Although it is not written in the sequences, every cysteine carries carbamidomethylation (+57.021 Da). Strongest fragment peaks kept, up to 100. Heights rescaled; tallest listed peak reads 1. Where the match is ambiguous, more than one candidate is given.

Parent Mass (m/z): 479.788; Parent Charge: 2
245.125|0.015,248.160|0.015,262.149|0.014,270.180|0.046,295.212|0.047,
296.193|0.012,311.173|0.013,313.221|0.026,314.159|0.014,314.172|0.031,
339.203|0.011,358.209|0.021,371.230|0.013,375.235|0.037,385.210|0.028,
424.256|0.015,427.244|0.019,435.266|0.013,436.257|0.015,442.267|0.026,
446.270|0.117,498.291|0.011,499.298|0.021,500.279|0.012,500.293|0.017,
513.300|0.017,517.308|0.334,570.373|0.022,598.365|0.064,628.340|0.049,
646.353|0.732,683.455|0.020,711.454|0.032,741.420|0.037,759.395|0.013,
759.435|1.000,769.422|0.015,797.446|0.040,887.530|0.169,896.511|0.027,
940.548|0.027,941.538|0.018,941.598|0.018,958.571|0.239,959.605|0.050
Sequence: AKLEAALSR
Match probability: 99%
Modifications: none | Molecular formula: C41H75N13O13 | Calculated monoisotopic mass: 957.5607 Da | Cleavages seen: 7 of 8 | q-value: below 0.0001
Annotation: 262.149 [y2], 375.235 [y3], 446.270 [y4], 517.308 [y5], 646.353 [y6], 759.435 [y7], 887.530 [y8], 313.221 [b3], 442.267 [b4], 513.300 [b5], 245.125 [y2-NH3], 358.209 [y3-NH3], 499.298 [y5-H2O], 500.279 [y5-NH3], 628.340 [y6-H2O], 741.420 [y7-H2O], 435.266 [y8-H2O 2+], 295.212 [b3-H2O], 296.193 [b3-NH3], 424.256 [b4-H2O], 958.571 [prec], 314.172 [internal LEA], 371.230 [internal KLE], 385.210 [internal LEAA]

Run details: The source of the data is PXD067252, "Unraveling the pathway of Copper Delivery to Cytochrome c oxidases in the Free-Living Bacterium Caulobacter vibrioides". The sample was taken from Caulobacter vibrioides NA1000. The sample: strain: NA1000; material: whole cells. Protein digestion was performed with trypsin. Source instrument: timsTOF Pro.